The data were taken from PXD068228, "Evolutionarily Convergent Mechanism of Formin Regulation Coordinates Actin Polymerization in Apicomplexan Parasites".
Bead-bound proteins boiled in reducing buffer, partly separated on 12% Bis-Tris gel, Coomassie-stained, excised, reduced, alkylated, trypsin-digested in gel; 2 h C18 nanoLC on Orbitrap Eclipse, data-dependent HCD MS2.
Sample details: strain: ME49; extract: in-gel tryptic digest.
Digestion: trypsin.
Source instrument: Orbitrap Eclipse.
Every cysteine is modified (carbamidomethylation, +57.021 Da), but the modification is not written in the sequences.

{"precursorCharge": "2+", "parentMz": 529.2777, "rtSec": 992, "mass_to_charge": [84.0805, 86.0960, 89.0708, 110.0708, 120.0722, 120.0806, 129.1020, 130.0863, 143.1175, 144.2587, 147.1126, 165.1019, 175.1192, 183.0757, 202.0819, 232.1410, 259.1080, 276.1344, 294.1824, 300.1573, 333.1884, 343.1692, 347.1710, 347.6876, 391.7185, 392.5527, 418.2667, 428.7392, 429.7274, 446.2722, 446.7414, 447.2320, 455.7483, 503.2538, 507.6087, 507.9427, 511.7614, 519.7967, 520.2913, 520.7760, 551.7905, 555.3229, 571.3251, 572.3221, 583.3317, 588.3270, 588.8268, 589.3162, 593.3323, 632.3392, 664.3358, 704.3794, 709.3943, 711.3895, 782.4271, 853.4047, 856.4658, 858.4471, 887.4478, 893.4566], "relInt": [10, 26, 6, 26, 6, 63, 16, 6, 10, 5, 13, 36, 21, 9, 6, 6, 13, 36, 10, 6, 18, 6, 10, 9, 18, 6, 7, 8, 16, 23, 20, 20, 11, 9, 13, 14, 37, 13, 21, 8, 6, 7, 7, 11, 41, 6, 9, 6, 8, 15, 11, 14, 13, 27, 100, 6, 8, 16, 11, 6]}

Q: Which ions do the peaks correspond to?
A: y1 = 175.1192 | y2 = 232.1410 | y3 = 333.1884 | y4 = 446.2722 | y5 = 583.3317 | y6 = 711.3895 | y7 = 782.4271 | y7^2 = 391.7185 | y8^2 = 455.7483 | b2 = 276.1344 | b3 = 347.1710 | y6-NH3^2 = 347.6876 | y8-NH3 = 893.4566 | y8-H2O^2 = 446.7414 | y8-NH3^2 = 447.2320 | b2-NH3 = 259.1080 | imm(L/I) = 86.0960 | imm(H) = 110.0708 | imm(F) = 120.0806

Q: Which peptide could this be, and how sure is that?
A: FQAQHLTGR
Reliability: good

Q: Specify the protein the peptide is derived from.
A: Rhoptry protein ROP9 (ROP9, S8F3X8), residues 153 to 161.

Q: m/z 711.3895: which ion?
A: mz=711.3895; ion=y6; description=the last 6 residues (QHLTGR), charge 1+